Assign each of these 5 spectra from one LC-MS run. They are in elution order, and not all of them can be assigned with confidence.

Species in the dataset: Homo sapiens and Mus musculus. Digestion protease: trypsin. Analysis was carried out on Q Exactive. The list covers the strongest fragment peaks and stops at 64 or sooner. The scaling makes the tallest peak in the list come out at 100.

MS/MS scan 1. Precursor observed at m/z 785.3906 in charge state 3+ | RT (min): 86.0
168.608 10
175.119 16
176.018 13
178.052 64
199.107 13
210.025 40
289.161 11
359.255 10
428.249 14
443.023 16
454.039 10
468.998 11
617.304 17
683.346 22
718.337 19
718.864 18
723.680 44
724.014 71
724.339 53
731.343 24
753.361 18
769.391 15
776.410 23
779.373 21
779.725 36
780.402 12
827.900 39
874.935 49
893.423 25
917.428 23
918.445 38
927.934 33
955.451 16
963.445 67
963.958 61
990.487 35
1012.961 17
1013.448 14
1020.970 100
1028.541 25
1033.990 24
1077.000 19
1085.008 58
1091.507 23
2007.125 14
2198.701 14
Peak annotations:
175.12,y1
289.16,y2
428.25,b4
617.30,y5
683.35,b12²⁺
718.86,b13²⁺
723.68,y18³⁺
724.01,y18³⁺ iso1
731.34,y6
779.37,p-NH3³⁺
827.90,y13²⁺
917.43,y7
927.93,y15²⁺
963.45,y16²⁺
1020.97,y17²⁺
1085.01,y18²⁺
ID: ALKDAAEHRELMAWNQAENR at M+1 (99%)
Calculated monoisotopic mass: 2352.1393 Da
Intensity explained: 44%
Stretches of unproven order: A1-L2, A6-E7, H8-M12, Q16-E18

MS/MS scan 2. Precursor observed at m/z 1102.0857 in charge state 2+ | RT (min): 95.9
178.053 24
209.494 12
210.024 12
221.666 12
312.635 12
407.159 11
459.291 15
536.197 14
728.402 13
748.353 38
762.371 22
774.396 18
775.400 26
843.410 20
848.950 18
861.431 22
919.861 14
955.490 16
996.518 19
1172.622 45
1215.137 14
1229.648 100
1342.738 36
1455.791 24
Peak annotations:
459.29,y4
536.20,internal-YDQE
728.40,y14²⁺
748.35,b6
843.41,b7-H2O
861.43,b7
1172.62,y11
1229.65,y12
1342.74,y13
1455.79,y14
ID: LVYDQELLGPSDKSQAALQK (90%)
Calculated monoisotopic mass: 2202.1532 Da
Intensity explained: 58%
Stretches of unproven order: L1-E6, P10-A16, A17-K20

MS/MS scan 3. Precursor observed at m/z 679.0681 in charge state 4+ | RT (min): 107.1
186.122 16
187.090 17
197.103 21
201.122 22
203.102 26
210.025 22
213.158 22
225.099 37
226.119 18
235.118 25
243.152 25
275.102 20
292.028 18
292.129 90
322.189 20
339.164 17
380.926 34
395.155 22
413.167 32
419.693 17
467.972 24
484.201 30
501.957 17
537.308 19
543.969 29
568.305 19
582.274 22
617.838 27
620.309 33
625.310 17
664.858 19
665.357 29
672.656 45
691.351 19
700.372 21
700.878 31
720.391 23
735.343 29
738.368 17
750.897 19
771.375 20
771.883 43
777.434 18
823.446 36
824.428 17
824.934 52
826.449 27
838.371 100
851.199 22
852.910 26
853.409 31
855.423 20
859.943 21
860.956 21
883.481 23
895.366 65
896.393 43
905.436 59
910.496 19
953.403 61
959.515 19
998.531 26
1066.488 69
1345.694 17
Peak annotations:
322.19,b3
582.27,b5
620.31,y5
735.34,y6
771.88,b15²⁺
853.41,b16²⁺
895.37,y7
1066.49,y19²⁺
ID: LAHMEPVVAAHVGDN(+0.98)YLC(+57.02)DYQGPR (75%)

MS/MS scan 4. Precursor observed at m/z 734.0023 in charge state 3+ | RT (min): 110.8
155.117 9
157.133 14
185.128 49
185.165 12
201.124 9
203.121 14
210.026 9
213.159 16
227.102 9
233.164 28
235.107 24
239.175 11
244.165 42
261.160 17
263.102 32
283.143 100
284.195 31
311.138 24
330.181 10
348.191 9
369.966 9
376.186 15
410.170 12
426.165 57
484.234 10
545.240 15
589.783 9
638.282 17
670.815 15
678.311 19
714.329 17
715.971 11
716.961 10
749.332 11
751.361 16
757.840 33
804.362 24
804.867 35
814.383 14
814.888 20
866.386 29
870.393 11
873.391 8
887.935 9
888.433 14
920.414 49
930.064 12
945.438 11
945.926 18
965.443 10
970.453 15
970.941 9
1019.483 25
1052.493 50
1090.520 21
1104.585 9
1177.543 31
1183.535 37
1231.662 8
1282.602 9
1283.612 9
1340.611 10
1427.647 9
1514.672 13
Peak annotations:
201.12,internal-LS
233.16,internal-FL-CO
235.11,internal-FD-CO
244.17,y2
261.16,internal-FL
263.10,internal-FD
283.14,a2
311.14,b2
330.18,internal-FLS-H2O
348.19,internal-FLS
376.19,internal-DFL
410.17,internal-FDF
426.17,b3
484.23,y4
670.82,y12²⁺
678.31,y6
714.33,y13²⁺
749.33,y14-NH3²⁺
757.84,y14²⁺
814.38,y15²⁺
814.89,y15²⁺ iso1
920.41,y8
945.44,y17²⁺
1019.48,y9
1090.52,y10
1177.54,y11
1340.61,y12
1427.65,y13
1514.67,y14
ID: YFDFLSSYSAVNQGHCHPK (99%)
Calculated monoisotopic mass: 2198.9844 Da
Intensity explained: 54%
Stretches of unproven order: Y1-F2, N12-Q13, G14-H15, C16-H17, P18-K19

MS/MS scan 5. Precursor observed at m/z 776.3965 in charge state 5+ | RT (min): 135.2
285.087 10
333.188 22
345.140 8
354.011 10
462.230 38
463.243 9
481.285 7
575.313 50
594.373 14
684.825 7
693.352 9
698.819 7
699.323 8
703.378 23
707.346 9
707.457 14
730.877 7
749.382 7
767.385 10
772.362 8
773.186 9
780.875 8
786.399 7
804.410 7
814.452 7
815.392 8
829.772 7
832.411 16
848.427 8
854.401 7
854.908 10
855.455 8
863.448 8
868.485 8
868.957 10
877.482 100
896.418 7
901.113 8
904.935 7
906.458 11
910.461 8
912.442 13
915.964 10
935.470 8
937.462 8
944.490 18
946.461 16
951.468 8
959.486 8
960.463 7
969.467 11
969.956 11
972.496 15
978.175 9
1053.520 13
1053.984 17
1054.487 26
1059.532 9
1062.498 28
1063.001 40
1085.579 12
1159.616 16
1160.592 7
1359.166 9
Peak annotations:
333.19,y3
345.14,internal-TNE
462.23,y4
481.29,internal-PRNI
575.31,y5
594.37,internal-PRNIL
698.82,b12-NH3²⁺
699.32,b12-NH3²⁺ iso1
703.38,y6
707.35,b12²⁺
707.46,internal-PRNILL
772.36,b13-NH3²⁺
780.88,b13²⁺
815.39,y7-NH3
832.41,y7
854.40,b14²⁺
854.91,b14²⁺ iso1
868.49,y15-H2O²⁺
868.96,y15-NH3²⁺
877.48,y15²⁺
896.42,b15-NH3²⁺
904.94,b15²⁺
906.46,b23³⁺
946.46,y8
1053.98,b18-NH3²⁺
1054.49,b18-NH3²⁺ iso1
1062.50,b18²⁺
1063.00,b18²⁺ iso1
1085.58,y19²⁺
1160.59,y10
1359.17,b23²⁺
ID: WDQSTFIGRANHFFTVTDPRNILLTNEQLESAR at M+1 (90%)
Calculated monoisotopic mass: 3875.9343 Da
Intensity explained: 64%
Stretches of unproven order: W1-H12, V16-D18, P19-L23, L24-T25, S31-R33